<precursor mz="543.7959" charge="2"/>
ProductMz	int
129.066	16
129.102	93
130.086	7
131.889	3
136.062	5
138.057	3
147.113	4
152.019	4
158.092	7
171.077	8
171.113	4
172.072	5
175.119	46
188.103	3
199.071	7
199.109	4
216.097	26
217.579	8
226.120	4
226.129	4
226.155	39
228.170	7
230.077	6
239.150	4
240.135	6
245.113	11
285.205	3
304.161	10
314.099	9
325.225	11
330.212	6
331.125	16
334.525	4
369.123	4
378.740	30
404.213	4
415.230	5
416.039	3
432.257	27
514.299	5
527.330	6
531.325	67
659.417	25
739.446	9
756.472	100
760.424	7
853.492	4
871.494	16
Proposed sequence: TNDPKVKER
Assignment confidence: 90%
Not ruled out: nothing close
Error: -5.2 ppm
Intensity explained: 68%
Backbone bonds with an ion: 7 of 8
Measured neutral mass: 1085.577 Da
Peak identities: {"y1-NH3": 158.092, "y1": 175.119, "a2": 188.103, "b2-NH3": 199.071, "b2": 216.097, "internal-PK": 226.155, "internal-KV": 228.170, "internal-ND": 230.077, "y2": 304.161, "b3-NH3": 314.099, "internal-PKV": 325.225, "y5²⁺": 330.212, "b3": 331.125, "y6²⁺": 378.740, "y3-NH3": 415.230, "y3": 432.257, "y4-NH3": 514.299, "y4": 531.325, "y5": 659.417, "y6-NH3": 739.446, "y6": 756.472, "y7-H2O": 853.492, "y7": 871.494}

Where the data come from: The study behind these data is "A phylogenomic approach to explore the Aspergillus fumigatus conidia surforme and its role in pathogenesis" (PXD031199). Recorded for this sample: material: conidial surface peptides (trypsin shaving); medium: potato dextrose agar. The peptides result from digestion with trypsin. Instrument | Q Exactive HF.